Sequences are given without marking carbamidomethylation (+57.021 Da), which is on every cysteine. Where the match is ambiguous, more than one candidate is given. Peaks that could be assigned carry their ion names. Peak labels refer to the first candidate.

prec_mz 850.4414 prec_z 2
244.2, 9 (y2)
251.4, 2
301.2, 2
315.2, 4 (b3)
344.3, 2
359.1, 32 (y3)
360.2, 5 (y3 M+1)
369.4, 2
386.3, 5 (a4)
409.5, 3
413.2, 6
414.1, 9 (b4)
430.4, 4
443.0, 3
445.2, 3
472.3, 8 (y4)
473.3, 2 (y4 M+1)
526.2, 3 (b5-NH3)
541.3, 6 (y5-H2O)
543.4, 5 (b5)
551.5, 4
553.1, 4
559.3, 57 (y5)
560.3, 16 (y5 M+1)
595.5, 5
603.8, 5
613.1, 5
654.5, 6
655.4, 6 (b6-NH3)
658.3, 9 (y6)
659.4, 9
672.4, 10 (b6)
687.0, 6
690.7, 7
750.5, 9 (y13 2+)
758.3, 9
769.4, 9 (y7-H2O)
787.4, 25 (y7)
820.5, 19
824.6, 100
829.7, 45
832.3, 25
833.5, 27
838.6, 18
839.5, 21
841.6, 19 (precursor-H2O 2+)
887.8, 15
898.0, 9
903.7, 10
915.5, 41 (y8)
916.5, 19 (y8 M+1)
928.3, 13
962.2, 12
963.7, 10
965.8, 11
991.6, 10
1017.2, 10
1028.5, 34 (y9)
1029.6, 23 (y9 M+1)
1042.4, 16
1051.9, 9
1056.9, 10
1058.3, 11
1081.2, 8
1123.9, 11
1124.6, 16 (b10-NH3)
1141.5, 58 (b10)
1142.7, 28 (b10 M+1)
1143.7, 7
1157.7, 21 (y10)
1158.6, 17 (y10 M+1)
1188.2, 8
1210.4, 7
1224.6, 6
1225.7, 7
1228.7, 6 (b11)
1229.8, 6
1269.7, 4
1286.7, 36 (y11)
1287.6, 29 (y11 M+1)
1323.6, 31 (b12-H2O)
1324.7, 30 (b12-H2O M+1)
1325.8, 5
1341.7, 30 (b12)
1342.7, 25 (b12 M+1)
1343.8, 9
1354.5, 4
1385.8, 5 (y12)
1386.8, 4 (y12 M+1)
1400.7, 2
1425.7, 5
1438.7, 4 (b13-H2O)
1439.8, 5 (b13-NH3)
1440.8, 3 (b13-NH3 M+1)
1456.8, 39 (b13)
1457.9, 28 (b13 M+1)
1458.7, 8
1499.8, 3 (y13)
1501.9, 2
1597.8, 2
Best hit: ISNVEEIQEVSLDPK (near certain)
Modifications: none
Calculated monoisotopic mass: 1698.8676 Da
Explained intensity: 57%
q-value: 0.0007
Precursor neutral mass: 1698.868 Da

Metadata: The sample originates from Arabidopsis thaliana. Proteins were subjected to digestion with trypsin. Tandem mass spectra were obtained on LTQ Orbitrap Velos. Expect fragment mass errors of up to 0.5 m/z.